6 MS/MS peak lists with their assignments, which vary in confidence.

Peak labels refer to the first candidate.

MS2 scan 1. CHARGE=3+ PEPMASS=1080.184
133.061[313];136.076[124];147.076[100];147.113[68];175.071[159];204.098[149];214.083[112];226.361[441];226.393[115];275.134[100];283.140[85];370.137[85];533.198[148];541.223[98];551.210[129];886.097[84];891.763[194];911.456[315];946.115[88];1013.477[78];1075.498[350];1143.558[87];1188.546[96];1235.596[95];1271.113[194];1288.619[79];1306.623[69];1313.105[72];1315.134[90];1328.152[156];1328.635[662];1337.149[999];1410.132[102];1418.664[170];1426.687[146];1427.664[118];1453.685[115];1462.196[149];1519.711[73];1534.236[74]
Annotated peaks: {"y1": 147.113, "y27^2": 1462.196, "y28^2": 1519.711, "y28^3": 1013.477, "b13": 1426.687, "y27-NH3^2": 1453.685, "b23-NH3^2": 1235.596, "imm. Y": 136.076}
Sequence: SIDNKALYDTFSAFGNILSCKVVCDENGSK
Est. probability: 60%
Other contenders: something else, 40%

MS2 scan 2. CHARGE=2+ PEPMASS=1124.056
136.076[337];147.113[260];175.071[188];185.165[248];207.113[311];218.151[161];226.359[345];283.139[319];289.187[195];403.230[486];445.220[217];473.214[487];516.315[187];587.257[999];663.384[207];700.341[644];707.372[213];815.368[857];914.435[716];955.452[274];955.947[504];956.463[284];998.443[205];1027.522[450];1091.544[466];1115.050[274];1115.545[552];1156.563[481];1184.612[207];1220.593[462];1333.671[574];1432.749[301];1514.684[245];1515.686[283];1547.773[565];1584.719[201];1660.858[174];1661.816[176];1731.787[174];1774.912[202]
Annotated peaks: {"y1": 147.113, "y2": 218.151, "y3": 289.187, "y4": 403.230, "y5": 516.315, "y6": 663.384, "y10": 1091.544, "y11": 1220.593, "y12": 1333.671, "y13": 1432.749, "b7": 815.368, "b8": 914.435, "b9": 1027.522, "b10": 1156.563, "b14": 1584.719, "b15": 1731.787, "precursor-H2O^2": 1115.050, "precursor-NH3^2": 1115.545}
Sequence: LGEHNIEVLEGNEQFINAAK plus a sodium ion in place of a proton (+21.982 Da), site not determined
Est. probability: 90%

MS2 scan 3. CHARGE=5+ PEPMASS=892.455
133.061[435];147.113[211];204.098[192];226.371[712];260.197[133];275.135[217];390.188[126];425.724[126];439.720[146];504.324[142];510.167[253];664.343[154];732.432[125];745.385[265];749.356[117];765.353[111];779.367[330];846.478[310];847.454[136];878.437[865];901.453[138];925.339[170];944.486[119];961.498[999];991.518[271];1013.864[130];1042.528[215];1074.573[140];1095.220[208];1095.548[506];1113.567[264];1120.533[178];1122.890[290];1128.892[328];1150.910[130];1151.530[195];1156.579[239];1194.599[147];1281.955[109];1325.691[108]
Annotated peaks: {"y1": 147.113, "y2": 260.197, "y4": 504.324, "y6": 732.432, "y7": 846.478, "y8": 961.498, "y9": 1074.573, "y16^2": 901.453, "y24^2": 1325.691, "y30^3": 1113.567, "y31^3": 1156.579, "b6": 664.343, "b7": 779.367, "b7^2": 390.188, "b8": 878.437, "b8^2": 439.720, "b9": 991.518, "b30^3": 1095.220, "b31^3": 1128.892, "y8-NH3": 944.486, "b30^3 iso1": 1095.548}
Sequence: LGEHNIDVLEGNEQFINAAKIITHPNFNGN[-17.0265]TLDNDIMLIK
Est. probability: 10%
Other contenders: LGEHNIDVLEGNEQFINAAKIITHPN[-17.0265]FNGNTLDNDIMLIK, 10%; LGEHNIDVLEGNEQFINAAKIITHPNFN[-17.0265]GNTLDNDIMLIK, 10%; something else, 70%
Positional isomers that this scan does not fully resolve.

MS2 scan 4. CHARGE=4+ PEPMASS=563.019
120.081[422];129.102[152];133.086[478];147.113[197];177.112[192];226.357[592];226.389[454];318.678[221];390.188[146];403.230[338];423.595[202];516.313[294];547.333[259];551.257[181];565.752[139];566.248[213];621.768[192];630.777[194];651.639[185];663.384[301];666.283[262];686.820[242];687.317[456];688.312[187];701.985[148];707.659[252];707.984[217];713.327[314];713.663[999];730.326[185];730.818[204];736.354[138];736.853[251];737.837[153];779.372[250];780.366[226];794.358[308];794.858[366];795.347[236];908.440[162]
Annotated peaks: {"y1": 147.113, "y4": 403.230, "y5": 516.313, "y6": 663.384, "b5": 551.257, "b7": 779.372, "b7^2": 390.188, "y1-H2O": 129.102, "imm. F": 120.081}
Sequence: LGEHNIDVLEGNEQFINAAK + a potassium ion in place of a proton (+37.956 Da) (site open)
Est. probability: 40%
Other contenders: something else, 60%

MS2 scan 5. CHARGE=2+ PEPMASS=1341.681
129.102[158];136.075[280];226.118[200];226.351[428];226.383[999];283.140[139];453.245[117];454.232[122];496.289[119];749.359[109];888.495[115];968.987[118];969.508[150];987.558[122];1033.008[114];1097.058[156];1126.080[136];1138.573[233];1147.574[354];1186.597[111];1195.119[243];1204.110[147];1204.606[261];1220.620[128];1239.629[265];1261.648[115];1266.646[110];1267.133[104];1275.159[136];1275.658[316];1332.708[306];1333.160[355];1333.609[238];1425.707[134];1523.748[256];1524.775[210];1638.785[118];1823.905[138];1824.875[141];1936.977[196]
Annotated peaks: {"b5": 496.289, "b8": 888.495, "b9": 987.558, "b10": 1147.574, "b11": 1261.648, "b13": 1523.748, "b15": 1823.905, "b16": 1936.977, "b16^2": 968.987, "b17^2": 1033.008, "b18^2": 1097.058, "b20^2": 1204.110, "b21^2": 1239.629, "b22^2": 1275.159, "y22-NH3^2": 1275.658, "b2-NH3": 226.118, "b19-H2O^2": 1138.573, "b20-H2O^2": 1195.119, "b22-NH3^2": 1266.646, "imm. Y": 136.075, "b20^2 iso1": 1204.606}
Sequence: NKPGVYTKVC[+57.0215]NYVNWIQQTIAAN selected as M+1
Est. probability: 98%

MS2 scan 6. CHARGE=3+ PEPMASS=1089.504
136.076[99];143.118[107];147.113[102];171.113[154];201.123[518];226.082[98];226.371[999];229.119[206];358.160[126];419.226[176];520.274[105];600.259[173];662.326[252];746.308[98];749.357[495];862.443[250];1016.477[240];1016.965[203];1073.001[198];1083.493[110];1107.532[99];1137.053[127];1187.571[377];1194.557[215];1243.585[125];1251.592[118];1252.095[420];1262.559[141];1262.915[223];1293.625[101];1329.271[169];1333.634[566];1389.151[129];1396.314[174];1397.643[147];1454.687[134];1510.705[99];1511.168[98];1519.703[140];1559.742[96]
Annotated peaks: {"y1": 147.113, "y5": 520.274, "y11": 1107.532, "y12": 1194.557, "y13": 1293.625, "y15": 1559.742, "y19^2": 1016.477, "y20^2": 1073.001, "y21^2": 1137.053, "y22^2": 1187.571, "y23^2": 1252.095, "y24^2": 1333.634, "y25^2": 1397.643, "y26^2": 1454.687, "b2": 229.119, "b3": 358.160, "b5": 600.259, "y23-NH3^2": 1243.585, "y25-NH3^2": 1389.151, "y27-NH3^2": 1510.705, "b6-NH3": 746.308, "a2": 201.123, "precursor-NH3^3": 1083.493, "imm. Y": 136.076}
Sequence: DIENQYETQITQ[+0.9840]IEHEVSSSGQEVQSSAK selected as M+1
Est. probability: 90%

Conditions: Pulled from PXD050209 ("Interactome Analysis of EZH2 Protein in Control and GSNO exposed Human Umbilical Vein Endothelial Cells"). The sample comes from Homo sapiens. The proteins had been digested by trypsin. For these measurements the instrument was Orbitrap Exploris 240 and fragmentation was done by HCD.